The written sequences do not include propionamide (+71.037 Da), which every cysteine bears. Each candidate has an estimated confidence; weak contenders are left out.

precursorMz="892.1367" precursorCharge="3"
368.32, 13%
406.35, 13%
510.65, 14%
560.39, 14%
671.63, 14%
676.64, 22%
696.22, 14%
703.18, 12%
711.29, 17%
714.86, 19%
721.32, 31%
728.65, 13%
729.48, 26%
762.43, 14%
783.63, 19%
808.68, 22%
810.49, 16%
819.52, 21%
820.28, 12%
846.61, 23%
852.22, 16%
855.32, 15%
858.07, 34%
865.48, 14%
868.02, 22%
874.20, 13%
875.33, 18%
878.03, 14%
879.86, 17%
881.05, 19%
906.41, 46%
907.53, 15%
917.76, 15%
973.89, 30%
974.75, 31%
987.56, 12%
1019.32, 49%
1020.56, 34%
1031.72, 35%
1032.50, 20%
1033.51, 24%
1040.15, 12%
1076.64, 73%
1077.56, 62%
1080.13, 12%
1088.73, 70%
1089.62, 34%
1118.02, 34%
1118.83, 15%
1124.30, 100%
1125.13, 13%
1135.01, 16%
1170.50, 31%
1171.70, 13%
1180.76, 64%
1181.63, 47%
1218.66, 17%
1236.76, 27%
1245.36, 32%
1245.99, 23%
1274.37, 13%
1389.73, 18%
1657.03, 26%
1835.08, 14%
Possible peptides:
- GKELANDLDTEVTAVVLGSKIDAMGK - firm, 99%
Elemental formula: C114H196N30O41S; Precursor error: -0.5 ppm; Intensity explained: 38%; Cleavages seen: 14 of 25; Protein: Electron transfer flavoprotein subunit alpha/FixB family protein (CPZ25_015220, A0A4P9CCM2); Species: Eubacterium maltosivorans; Stretches of unproven order: G1-K2, D9-V12, T13-A14, G18-S19, K20-D22, M24-K26
What each peak is: 406.35 = y4, 762.43 = y7, 906.41 = y9, 1019.32 = y10, 1389.73 = y14, 917.76 = y18^2+, 973.89 = y19^2+, 1031.72 = y20^2+, 1088.73 = y21^2+, 1124.30 = y22^2+, 1180.76 = y23^2+, 1245.36 = y24^2+, 729.48 = b14^2+, 1135.01 = b22^2+, 1170.50 = b23^2+, 711.29 = b7-NH3, 819.52 = b16-H2O^2+, 907.53 = y9 isotope

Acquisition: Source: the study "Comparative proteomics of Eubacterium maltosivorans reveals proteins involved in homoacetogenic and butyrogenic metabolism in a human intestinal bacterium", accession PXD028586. Species: Eubacterium maltosivorans. Sample conditions: material: cells; time: late exponential phase. Proteolytic enzyme: trypsin. The instrument was LTQ Orbitrap, and the fragmentation method was CID. Expect fragment mass errors of up to 0.5 m/z.